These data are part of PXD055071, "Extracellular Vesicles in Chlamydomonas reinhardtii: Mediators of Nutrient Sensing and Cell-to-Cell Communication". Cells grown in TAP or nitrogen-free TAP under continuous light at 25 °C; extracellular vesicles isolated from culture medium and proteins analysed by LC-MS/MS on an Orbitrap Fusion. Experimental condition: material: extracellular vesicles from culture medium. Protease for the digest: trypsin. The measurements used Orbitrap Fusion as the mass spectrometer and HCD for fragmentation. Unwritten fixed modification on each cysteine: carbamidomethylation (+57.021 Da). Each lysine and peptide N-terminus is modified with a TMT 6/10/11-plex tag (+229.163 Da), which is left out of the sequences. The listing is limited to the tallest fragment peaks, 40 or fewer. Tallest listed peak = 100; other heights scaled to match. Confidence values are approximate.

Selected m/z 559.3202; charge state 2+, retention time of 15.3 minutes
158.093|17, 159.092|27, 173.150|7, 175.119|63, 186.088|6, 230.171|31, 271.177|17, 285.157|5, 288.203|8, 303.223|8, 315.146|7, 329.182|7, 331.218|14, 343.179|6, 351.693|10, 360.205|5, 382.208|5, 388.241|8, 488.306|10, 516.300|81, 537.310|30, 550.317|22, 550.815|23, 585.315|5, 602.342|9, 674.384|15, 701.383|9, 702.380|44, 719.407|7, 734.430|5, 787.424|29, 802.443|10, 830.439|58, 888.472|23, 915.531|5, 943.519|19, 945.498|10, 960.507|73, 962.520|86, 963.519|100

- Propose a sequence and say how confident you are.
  {"TGQWQLR": 0.99}

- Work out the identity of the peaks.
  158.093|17 [y1-NH3], 159.092|27 [W immonium], 173.150|7 [none], 175.119|63 [y1], 186.088|6 [internal-GQ], 230.171|31 [intact tag], 271.177|17 [y2-NH3], 285.157|5 [none], 288.203|8 [y2], 303.223|8 [a1], 315.146|7 [internal-QW], 329.182|7 [none], 331.218|14 [b1], 343.179|6 [none], 351.693|10 [none], 360.205|5 [none], 382.208|5 [none], 388.241|8 [b2], 488.306|10 [a3], 516.300|81 [b3], 537.310|30 [none], 550.317|22 [prec-H2O^2+], 550.815|23 [prec-H2O^2+ isotope], 585.315|5 [y4-NH3], 602.342|9 [y4], 674.384|15 [a4], 701.383|9 [none], 702.380|44 [b4], 719.407|7 [none], 734.430|5 [none], 787.424|29 [y6], 802.443|10 [a5], 830.439|58 [b5], 888.472|23 [none], 915.531|5 [a6], 943.519|19 [b6], 945.498|10 [none], 960.507|73 [none], 962.520|86 [none], 963.519|100 [none]